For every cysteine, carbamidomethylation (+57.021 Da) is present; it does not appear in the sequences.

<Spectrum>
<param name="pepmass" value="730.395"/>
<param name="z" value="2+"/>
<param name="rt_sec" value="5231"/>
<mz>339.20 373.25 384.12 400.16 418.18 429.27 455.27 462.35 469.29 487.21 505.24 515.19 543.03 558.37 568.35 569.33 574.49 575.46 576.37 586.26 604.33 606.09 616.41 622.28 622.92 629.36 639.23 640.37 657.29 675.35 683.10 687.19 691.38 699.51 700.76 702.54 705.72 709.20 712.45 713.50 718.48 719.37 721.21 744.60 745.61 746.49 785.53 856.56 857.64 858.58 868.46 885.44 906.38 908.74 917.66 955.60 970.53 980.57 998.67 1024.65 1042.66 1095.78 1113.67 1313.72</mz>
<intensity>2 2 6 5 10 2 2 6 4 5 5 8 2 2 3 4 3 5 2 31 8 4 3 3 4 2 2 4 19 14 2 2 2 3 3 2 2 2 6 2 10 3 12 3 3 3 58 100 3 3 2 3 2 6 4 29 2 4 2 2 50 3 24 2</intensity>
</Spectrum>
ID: SGAMASVAPIISEVK
P(correct): 99%
Monoisotopic mass: 1458.7752 Da
Share of listed intensity explained: 77%
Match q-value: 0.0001
Source protein: Phosphoribosylformylglycinamidine synthase subunit PurQ (purQ, P65904)
Protein positions: 58-72
Organism: Staphylococcus aureus
Fragment ions:
y8 856.56
y7 785.53
y10 1042.66
b7-H2O 586.26
y9 955.60
y11 1113.67
b8-H2O 657.29
b8 675.35
parent-H2O 2+ 721.21
b5 418.18
b7 604.33
y4 462.35
y5 575.46
b6 505.24
b5-H2O 400.16
b6-H2O 487.21
y12 2+ 622.92
b11-H2O 980.57
y8 13C 857.64
b10 885.44
y11-H2O 1095.78
b14 1313.72
b11 998.67
y5-NH3 558.37
y10-H2O 1024.65

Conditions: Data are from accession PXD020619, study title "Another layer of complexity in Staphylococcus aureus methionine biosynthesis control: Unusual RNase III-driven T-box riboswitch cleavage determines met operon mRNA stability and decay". Sample origin: Staphylococcus aureus subsp. aureus str. Newman. The proteins underwent trypsin digestion. Method used for fragmentation: CID. The fragment scans are low resolution (about ±0.5 m/z).